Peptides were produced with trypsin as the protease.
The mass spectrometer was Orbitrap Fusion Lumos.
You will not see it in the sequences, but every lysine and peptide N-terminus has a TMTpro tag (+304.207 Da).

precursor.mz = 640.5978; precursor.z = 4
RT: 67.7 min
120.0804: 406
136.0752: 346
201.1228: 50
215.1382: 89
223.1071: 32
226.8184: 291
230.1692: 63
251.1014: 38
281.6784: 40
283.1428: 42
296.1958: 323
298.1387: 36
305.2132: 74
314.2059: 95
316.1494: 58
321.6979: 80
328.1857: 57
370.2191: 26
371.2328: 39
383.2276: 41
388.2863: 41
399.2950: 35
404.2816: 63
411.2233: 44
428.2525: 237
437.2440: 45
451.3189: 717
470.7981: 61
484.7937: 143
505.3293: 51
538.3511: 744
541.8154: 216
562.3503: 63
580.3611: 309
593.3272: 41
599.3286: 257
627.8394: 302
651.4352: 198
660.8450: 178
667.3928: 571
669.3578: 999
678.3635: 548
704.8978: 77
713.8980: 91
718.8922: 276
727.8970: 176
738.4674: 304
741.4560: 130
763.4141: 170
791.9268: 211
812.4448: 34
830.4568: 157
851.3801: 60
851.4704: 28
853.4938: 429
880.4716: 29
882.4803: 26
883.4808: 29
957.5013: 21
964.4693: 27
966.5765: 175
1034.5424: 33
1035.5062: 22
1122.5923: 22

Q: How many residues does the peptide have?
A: The peptide is 18 residues long.

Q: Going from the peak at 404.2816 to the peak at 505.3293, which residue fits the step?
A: The difference is 101.0477, which corresponds to threonine (T), residue mass 101.0477.

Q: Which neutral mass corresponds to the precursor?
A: Take the m/z, subtract 1.00728, multiply what remains by 4, and you get 2558.362 Da.

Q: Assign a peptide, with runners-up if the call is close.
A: VTHVNLNDGTVAGFYSEK
Certainty: 99%

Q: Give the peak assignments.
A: 120.08 [imm. F] | 136.08 [imm. Y] | 201.12 [internal TV] | 223.11 [internal YS-CO] | 251.10 [internal YS] | 281.68 [y(2)-H2O++] | 305.21 [intact tag] | 321.70 [b(3)++] | 371.23 [b(4)++] | 404.28 [b(1)] | 428.25 [b(5)++] | 451.32 [y(1)] | 484.79 [b(6)++] | 505.33 [b(2)] | 541.82 [b(7)++] | 562.35 [y(2)-H2O] | 580.36 [y(2)] | 599.33 [b(8)++] | 627.84 [b(9)++] | 667.39 [y(3)] | 669.36 [b(10)-H2O++] | 678.36 [b(10)++] | 718.89 [b(11)-H2O++] | 727.90 [b(11)++] | 741.46 [b(4)] | 763.41 [b(12)++] | 791.93 [b(13)++] | 812.44 [y(4)-H2O] | 830.46 [y(4)] | 1034.54 [y(6)]